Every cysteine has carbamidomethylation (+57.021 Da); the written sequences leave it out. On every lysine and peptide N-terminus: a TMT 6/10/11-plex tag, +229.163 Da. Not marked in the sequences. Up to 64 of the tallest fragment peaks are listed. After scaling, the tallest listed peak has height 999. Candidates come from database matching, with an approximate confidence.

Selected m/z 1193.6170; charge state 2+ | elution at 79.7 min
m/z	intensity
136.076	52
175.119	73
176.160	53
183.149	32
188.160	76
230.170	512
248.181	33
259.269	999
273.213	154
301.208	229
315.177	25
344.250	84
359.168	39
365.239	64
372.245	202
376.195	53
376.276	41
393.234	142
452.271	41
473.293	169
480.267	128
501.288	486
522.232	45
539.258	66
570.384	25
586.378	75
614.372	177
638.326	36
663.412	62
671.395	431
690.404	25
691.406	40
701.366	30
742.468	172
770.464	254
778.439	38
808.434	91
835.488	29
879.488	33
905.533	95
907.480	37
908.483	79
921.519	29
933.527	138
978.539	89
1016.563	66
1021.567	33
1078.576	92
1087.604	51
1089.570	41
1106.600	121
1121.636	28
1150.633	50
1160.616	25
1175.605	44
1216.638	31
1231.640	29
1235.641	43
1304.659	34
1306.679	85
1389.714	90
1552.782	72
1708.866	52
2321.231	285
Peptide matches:
  AAELGVYM[Oxidation]AEQGIGLVYGGSR (near certain)
Molecular formula: C102[13C]4H169N26[15N]O33S
Precursor mass error: -0.3 ppm
Bond coverage: 17 of 20
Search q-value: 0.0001
Protein's organism: Bacillus subtilis
Stretches of unproven order: G14-L15, G18-S20
Fragment ions: 175.12 y1+ +R, 376.20 y4+ +GGS, 539.26 y5+ +Y, 638.33 y6+ +V, 808.43 y8+ +GL, 921.52 y9+ +I, 978.54 y10+ +G, 1106.60 y11+ +Q, 1235.64 y12+ +E, 1306.68 y13+ +A, 301.21 b1+ +A, 372.25 b2+ +A, 501.29 b3+ +E, 614.37 b4+ +L, 671.40 b5+ +G, 770.46 b6+ +V, 933.53 b7+ +Y, 359.17 y4-NH3+, 522.23 y5-NH3+, 1089.57 y11-NH3+, 1389.71 y14-CH4SO+, 1552.78 y15-CH4SO+, 1708.87 y17-CH4SO+, 1016.56 b8-CH4SO+, 1087.60 b9-CH4SO+, 1216.64 b10-CH4SO+, 273.21 a1+, 344.25 a2+, 473.29 a3+, 586.38 a4+, 742.47 a6+, 905.53 a7+, 136.08 immonium Y, 230.17 tag ion

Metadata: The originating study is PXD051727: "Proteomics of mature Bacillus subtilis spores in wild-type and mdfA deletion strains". Derived from Bacillus subtilis PY79. Experimental condition: strain: PY79; material: mature spores; extract: high pH reversed-phase peptide fraction; fraction: 4. Protein digestion was performed with trypsin. Instrument = Orbitrap Fusion.